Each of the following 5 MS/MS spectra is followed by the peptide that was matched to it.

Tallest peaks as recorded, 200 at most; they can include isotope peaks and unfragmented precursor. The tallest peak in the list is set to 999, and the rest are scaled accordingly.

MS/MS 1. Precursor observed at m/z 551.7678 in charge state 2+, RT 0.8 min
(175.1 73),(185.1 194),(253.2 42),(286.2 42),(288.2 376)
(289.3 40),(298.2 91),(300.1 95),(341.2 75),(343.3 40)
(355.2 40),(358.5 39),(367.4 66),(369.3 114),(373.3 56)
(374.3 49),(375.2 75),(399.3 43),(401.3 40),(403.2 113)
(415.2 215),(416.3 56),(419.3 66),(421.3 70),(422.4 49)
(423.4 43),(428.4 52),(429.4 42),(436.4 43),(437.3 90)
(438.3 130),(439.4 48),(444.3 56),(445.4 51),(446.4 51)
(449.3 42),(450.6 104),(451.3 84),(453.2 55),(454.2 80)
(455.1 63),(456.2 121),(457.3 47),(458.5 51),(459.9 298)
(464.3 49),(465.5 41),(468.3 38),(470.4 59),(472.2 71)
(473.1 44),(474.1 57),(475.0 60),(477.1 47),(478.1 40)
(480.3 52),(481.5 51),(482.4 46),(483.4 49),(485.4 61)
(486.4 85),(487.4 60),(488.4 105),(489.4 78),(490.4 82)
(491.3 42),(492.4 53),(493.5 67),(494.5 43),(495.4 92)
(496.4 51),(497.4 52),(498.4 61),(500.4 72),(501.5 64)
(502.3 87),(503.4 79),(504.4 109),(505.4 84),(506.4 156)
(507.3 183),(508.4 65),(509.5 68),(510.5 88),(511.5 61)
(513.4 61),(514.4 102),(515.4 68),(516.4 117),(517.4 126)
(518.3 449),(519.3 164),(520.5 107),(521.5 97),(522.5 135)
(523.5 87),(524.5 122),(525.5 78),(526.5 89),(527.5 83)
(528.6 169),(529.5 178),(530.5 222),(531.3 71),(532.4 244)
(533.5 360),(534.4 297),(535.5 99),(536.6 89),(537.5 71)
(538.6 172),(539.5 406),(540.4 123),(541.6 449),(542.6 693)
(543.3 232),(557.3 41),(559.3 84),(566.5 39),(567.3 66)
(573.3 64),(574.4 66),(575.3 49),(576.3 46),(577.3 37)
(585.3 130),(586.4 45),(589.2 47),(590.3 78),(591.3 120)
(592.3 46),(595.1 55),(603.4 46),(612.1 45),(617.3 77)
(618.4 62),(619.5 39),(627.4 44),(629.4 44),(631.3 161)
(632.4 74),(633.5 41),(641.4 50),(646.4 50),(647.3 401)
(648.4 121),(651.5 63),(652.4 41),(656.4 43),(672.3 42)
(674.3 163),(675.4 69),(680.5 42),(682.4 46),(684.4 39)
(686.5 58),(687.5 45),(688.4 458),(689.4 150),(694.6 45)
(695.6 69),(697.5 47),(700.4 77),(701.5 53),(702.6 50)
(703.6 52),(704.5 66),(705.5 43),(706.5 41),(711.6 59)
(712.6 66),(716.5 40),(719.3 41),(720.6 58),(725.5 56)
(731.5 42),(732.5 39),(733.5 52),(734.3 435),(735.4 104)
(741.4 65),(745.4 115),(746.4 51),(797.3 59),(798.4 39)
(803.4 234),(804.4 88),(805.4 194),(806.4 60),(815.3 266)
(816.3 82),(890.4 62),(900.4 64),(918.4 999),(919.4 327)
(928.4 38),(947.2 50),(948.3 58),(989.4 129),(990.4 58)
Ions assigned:
175.1	y1
288.2	y2
403.2	y3
518.3	y4
631.3	y5
688.4	y6
803.4	y7
918.4	y8
459.9	y8++
989.4	y9
495.4	y9++
185.1	b2
300.1	b3
415.2	b4
472.2	b5
585.3	b6
700.4	b7
815.3	b8
928.4	b9
454.2	b5-H2O
797.3	b8-H2O
542.6	prec-H2O++
416.3	b4 M+1
519.3	y4 M+1
586.4	b6 M+1
632.4	y5 M+1
689.4	y6 M+1
798.4	b8-H2O M+1
804.4	y7 M+1
816.3	b8 M+1
919.4	y8 M+1
990.4	y9 M+1
Possible sequences:
#1 LADDGLDDLR, high, 99%
Precursor neutral mass: 1101.521 Da

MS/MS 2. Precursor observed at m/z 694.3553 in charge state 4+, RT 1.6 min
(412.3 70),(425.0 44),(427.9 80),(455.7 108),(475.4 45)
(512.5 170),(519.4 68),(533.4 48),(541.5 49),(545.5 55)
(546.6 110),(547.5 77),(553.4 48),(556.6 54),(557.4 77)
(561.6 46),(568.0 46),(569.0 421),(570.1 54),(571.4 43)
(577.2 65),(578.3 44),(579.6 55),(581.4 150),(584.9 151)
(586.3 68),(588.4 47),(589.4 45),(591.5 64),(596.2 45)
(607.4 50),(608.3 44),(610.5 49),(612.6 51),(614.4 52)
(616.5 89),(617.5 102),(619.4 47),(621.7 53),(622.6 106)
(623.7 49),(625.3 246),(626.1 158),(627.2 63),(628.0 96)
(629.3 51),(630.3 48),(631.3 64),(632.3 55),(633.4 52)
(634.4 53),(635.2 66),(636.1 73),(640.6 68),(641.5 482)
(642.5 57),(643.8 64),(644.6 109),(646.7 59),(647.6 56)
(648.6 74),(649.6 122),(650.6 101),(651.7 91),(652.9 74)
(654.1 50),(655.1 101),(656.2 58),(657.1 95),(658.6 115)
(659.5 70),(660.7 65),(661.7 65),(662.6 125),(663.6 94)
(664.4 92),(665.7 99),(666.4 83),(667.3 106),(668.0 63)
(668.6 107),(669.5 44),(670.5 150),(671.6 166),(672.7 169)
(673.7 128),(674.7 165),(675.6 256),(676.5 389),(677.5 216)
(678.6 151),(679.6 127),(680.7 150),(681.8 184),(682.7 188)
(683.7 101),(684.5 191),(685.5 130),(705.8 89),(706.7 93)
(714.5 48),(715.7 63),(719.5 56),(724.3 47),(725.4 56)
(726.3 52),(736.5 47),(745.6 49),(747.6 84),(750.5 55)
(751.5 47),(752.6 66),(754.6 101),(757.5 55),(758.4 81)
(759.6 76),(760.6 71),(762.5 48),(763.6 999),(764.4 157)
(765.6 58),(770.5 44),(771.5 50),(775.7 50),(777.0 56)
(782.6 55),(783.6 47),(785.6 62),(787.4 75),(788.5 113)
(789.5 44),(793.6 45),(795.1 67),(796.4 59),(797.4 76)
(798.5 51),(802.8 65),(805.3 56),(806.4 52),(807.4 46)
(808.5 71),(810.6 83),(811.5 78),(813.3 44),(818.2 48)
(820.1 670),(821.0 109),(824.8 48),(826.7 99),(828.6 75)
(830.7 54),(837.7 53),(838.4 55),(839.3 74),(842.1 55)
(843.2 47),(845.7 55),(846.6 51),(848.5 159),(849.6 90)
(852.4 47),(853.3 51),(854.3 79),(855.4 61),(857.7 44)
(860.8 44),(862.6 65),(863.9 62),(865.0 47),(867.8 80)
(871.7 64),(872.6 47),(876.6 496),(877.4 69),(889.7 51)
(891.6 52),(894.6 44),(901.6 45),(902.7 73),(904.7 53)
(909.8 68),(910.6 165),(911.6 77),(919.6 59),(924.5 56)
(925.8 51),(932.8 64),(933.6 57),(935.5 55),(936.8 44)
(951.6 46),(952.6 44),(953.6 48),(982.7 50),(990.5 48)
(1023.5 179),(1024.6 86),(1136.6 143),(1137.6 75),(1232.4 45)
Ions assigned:
641.5	y12++
705.8	y13++
763.6	y14++
820.1	y15++
876.6	y16++
412.3	b4
797.4	b7
1023.5	b9
1136.6	b10
569.0	b10++
747.6	b13++
910.6	b8 or b17++
798.5	b7 M+1
1137.6	b10 M+1
Possible sequences:
#1 ALLNPC(cam)QLLLLDEPAASLDAHSEQR, fairly high, 90%
Precursor neutral mass: 2773.392 Da

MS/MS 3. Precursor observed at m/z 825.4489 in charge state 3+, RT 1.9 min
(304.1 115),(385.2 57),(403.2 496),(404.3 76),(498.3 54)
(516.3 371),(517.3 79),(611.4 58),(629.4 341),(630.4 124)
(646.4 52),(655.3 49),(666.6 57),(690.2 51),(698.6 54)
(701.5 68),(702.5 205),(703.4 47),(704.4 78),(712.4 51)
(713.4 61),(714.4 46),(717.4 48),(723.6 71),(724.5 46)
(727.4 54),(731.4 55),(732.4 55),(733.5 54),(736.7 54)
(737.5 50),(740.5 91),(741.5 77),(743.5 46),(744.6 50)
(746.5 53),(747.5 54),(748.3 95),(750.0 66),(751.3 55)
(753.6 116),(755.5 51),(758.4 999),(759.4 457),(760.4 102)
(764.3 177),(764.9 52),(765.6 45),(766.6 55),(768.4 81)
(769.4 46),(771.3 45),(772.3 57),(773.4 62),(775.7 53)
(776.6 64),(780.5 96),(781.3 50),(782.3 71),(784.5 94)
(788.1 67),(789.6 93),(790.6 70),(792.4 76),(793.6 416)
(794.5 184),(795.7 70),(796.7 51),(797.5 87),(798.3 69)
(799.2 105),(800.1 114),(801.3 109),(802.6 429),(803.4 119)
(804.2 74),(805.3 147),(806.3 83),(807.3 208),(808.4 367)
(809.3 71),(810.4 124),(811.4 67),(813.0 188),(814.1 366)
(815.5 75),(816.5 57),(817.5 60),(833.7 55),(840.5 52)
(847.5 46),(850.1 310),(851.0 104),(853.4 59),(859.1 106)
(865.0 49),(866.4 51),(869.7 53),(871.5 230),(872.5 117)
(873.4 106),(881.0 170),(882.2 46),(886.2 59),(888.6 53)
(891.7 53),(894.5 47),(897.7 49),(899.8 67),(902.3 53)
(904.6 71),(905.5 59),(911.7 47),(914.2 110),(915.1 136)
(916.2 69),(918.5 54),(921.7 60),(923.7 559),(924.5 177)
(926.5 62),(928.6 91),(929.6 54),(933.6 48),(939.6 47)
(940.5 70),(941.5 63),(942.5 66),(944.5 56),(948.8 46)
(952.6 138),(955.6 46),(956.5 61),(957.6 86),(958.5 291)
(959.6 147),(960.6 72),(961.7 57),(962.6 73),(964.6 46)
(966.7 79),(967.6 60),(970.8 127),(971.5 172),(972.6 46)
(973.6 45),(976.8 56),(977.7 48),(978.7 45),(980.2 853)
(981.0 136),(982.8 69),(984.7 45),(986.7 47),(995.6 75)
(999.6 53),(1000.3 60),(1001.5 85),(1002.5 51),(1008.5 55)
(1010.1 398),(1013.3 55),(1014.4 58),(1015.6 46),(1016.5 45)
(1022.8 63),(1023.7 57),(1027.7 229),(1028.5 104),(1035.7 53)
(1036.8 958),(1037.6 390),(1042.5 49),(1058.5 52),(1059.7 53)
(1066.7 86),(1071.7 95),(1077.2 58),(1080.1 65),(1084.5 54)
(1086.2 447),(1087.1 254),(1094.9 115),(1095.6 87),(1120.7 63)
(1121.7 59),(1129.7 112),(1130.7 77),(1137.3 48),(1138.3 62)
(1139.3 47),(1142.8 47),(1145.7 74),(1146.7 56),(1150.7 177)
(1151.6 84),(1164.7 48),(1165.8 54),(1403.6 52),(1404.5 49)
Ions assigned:
304.1	y2
871.5	y7
958.5	y8
1071.7	y9
1403.6	b13
702.5	b13++
802.6	b15++
1086.2	b20++
1150.7	b21++
793.6	b15-H2O++
403.2	y3 or b4
516.3	y4 or b5
629.4	y5 or b6
758.4	y6 or b7
850.1	b16-H2O++ or y15-H2O++
859.1	y15++ or b16++
923.7	y16++ or b17++
980.2	y17++ or b18++
1027.7	b19-H2O++ or y18-H2O++
1036.8	y18++ or b19++
872.5	y7 M+1
959.6	y8 M+1
1404.5	b13 M+1
Possible sequences:
#1 DVTSLLEDPKAYALSIELLVER, high, 99%
Precursor neutral mass: 2473.325 Da

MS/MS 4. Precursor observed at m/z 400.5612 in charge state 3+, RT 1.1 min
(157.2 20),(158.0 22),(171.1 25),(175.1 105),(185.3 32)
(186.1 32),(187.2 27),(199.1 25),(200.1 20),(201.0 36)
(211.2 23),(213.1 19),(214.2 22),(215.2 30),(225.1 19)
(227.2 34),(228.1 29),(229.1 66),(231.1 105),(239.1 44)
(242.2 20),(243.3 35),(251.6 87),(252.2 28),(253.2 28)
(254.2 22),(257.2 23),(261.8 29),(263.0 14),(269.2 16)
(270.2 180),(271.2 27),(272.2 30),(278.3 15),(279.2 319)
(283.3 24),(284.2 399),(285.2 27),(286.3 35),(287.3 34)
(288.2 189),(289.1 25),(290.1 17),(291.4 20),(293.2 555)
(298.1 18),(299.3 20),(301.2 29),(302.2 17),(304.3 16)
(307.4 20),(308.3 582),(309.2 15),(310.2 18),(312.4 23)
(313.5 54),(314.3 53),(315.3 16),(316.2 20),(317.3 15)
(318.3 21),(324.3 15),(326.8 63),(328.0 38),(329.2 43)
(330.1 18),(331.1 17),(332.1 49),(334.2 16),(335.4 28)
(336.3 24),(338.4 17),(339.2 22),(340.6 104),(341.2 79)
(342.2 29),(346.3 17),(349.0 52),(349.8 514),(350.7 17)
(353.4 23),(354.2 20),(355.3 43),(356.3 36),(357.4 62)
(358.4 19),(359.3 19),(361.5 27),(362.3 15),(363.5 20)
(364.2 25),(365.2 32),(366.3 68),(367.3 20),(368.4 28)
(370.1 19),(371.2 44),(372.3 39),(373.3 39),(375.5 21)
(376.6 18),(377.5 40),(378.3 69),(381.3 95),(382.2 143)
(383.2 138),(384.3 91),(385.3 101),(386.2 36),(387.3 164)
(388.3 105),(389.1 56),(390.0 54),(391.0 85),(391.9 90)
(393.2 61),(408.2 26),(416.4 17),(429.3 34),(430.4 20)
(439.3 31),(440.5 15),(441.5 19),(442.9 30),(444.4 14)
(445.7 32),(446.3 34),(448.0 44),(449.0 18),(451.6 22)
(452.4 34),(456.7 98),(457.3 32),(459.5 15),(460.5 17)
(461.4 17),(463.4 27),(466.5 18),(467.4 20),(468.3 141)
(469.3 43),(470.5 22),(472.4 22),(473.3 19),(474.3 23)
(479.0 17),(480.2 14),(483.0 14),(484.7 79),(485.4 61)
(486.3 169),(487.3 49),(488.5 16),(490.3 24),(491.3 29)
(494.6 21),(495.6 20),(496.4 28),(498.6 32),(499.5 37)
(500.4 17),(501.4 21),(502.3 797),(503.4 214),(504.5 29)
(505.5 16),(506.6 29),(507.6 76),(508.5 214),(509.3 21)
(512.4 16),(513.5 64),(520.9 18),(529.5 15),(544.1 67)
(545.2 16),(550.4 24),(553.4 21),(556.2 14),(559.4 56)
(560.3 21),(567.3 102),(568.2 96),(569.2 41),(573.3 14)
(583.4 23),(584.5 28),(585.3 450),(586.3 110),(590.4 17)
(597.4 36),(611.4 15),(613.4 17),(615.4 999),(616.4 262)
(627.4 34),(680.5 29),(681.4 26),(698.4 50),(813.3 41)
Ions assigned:
175.1	y1
288.2	y2
387.3	y3
502.3	y4
615.4	y5
308.3	y5++
257.2	b3
385.3	b4
486.3	b5
585.3	b6
293.2	b6++
698.4	b7
349.8	b7++
456.7	b9++
270.2	y2-H2O
567.3	b6-H2O
284.2	b6-H2O++
386.2	b4 M+1
487.3	b5 M+1
503.4	y4 M+1
586.3	b6 M+1
616.4	y5 M+1
Possible sequences:
#1 ANAQTVLDVLR, high, 99%
Precursor neutral mass: 1198.662 Da

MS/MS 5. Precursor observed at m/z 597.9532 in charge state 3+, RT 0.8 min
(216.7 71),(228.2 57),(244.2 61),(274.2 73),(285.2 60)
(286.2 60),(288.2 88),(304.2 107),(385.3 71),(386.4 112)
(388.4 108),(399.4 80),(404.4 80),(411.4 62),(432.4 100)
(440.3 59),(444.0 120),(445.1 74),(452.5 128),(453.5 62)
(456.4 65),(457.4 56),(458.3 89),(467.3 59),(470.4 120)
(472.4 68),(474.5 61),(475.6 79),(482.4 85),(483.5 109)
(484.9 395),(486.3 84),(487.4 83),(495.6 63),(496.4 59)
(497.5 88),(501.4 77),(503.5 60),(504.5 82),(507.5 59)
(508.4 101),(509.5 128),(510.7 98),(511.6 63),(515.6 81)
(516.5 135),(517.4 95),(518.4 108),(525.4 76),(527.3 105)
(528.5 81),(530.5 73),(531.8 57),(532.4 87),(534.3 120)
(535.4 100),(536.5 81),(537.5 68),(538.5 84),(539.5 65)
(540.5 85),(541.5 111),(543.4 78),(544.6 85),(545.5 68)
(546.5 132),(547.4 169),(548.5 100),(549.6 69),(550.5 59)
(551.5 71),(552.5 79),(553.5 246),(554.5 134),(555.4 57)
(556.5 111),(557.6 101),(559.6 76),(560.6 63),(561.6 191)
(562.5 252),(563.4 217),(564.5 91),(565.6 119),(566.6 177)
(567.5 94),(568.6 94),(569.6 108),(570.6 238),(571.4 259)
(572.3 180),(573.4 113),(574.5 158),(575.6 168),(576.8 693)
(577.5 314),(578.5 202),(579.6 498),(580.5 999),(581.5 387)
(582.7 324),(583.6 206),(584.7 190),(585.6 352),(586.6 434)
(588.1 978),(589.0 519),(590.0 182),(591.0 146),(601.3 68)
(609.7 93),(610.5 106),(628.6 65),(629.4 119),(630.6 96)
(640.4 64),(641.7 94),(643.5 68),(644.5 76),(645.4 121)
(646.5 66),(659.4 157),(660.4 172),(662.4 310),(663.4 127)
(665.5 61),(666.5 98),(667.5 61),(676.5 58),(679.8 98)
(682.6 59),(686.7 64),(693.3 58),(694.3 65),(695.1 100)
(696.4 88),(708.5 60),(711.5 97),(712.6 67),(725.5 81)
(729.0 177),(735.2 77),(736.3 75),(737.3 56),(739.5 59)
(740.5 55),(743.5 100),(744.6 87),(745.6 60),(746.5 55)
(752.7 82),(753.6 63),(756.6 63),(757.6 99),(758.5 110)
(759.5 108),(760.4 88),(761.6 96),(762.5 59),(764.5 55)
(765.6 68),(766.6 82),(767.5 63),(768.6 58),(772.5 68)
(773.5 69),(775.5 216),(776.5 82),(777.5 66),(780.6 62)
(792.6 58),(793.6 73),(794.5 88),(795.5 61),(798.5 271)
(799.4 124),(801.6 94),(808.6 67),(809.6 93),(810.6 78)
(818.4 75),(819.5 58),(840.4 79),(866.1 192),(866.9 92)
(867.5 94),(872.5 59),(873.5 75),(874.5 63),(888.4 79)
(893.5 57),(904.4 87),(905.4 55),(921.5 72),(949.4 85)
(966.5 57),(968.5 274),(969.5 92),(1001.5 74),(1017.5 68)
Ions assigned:
304.2	y2
432.4	y3
547.4	y4
662.4	y5
775.5	y6
904.4	y7
574.5	y9++
385.3	b3
645.4	b5
888.4	b7
1017.5	b8
509.5	b8++
809.6	b13++ or y13-H2O++
646.5	b5 M+1
663.4	y5 M+1
776.5	y6 M+1
905.4	y7 M+1
Possible sequences:
#1 RLDM(ox)LNEELDDKER, fairly high, 90%
Precursor neutral mass: 1790.838 Da

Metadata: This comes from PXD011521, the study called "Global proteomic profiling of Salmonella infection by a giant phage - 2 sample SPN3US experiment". The proteins underwent trypsin digestion. For these measurements the instrument was LTQ Orbitrap Velos. Expect fragment mass errors of up to 0.5 m/z.